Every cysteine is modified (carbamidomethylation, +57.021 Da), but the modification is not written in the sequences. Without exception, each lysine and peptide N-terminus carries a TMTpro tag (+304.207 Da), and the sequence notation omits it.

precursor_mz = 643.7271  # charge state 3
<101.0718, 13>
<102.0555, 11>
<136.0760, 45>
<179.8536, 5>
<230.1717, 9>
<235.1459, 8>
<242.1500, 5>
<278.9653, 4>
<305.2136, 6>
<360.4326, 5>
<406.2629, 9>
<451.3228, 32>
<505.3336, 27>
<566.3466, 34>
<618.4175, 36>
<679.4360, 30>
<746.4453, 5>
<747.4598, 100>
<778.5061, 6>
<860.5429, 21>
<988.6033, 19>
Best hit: TVLELQYVLDK (confidence 0.99)
Modifications: only the fixed ones
Formula: C77[13C]14H151N15[15N]4O25
Theoretical neutral mass: 1928.1480 Da
Mass error: +6.0 ppm
Share of listed intensity explained: 92%
Peaks accounted for: 101.0718 (Q immonium), 102.0555 (E immonium), 136.0760 (Y immonium), 242.1500 (LQ internal), 305.2136 (intact tag), 406.2629 (b1), 451.3228 (y1), 505.3336 (b2), 566.3466 (y2), 618.4175 (b3), 679.4360 (y3), 747.4598 (b4), 778.5061 (y4), 860.5429 (b5), 988.6033 (b6)

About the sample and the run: Sample from Mus musculus. Sample details: material: medial prefrontal cortex. The protease here was trypsin. The experiment used Orbitrap Fusion Lumos as its mass spectrometer.